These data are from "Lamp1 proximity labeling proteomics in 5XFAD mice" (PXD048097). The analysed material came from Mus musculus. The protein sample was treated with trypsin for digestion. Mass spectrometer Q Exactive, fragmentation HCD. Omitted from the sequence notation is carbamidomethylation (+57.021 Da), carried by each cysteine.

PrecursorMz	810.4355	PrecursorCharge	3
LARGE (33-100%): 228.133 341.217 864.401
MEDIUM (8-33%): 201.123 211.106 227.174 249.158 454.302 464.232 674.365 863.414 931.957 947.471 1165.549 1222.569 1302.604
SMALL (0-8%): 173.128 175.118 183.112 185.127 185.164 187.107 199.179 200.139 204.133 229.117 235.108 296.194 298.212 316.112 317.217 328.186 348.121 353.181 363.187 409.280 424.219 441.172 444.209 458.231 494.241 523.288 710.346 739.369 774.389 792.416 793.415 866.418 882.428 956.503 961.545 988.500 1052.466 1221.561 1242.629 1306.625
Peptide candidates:
1) LNIIIVSEGAIDM[+15.9949]QNKPITSEK (90%)
PTMs: oxidation on M13; Formula: C105H181N27O36S; Theoretical neutral mass: 2428.2883 Da; Precursor error: -1.5 ppm; Bond coverage: 10 of 21; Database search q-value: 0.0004; Source protein: ATP-dependent 6-phosphofructokinase, platelet type (Pfkp, Q9WUA3); Location: 265-286; Organism: Mus musculus; Residues whose order the peaks leave open: L1-N2, S7-E8, G9-I11, D12-K16, P17-I18, S20-K22
Explained peaks: 363.187 is y3 | 464.232 is y4 | 674.365 is y6 | 1306.625 is y11 | 774.389 is y14(2+) | 882.428 is y16(2+) | 931.957 is y17(2+) | 988.500 is y18(2+) | 228.133 is b2 | 341.217 is b3 | 454.302 is b4 | 1242.629 is y11-CH4SO | 956.503 is y18-CH4SO(2+) | 211.106 is b2-NH3 | 200.139 is a2 | 185.127 is int. AI | 187.107 is int. VS | 199.179 is int. II-CO | 201.123 is int. ID-CO | 227.174 is int. II | 229.117 is int. ID